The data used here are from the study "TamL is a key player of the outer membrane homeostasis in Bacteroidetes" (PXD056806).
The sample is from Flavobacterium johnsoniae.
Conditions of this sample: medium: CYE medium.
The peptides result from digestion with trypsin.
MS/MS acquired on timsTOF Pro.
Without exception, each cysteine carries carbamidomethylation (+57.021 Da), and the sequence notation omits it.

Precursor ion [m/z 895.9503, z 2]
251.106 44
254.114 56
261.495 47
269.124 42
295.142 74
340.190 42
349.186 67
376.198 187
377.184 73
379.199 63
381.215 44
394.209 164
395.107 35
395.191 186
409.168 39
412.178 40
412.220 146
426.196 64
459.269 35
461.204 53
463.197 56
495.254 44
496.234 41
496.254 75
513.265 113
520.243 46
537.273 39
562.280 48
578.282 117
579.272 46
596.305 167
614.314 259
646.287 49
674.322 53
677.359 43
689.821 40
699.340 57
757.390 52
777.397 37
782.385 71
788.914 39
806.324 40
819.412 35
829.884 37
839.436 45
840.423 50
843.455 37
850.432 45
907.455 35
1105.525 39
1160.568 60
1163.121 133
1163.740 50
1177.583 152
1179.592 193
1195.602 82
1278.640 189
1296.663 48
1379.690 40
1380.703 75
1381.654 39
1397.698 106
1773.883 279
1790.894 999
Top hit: NPTVTTPE(-18.01)FLFTNAEK [15%]; alternatively NPTVTTPEFLFT(-18.01)NAEK [10%]; alternatively NPTVTTPEFLFTNAE(-18.01)K [5%]
Ions assigned (first sequence): 1790.894: parent | 614.314: b6 | 1278.640: y11 | 395.191: b4-17 | 596.305: b6-18 | 394.209: b4-18 | 1177.583: y10 | 412.220: b4 | 513.265: b5 | 295.142: b3-18 | 1160.568: y10-17 | 562.280: y5 | 495.254: b5-18 | 496.234: b5-17 | 1379.690: y12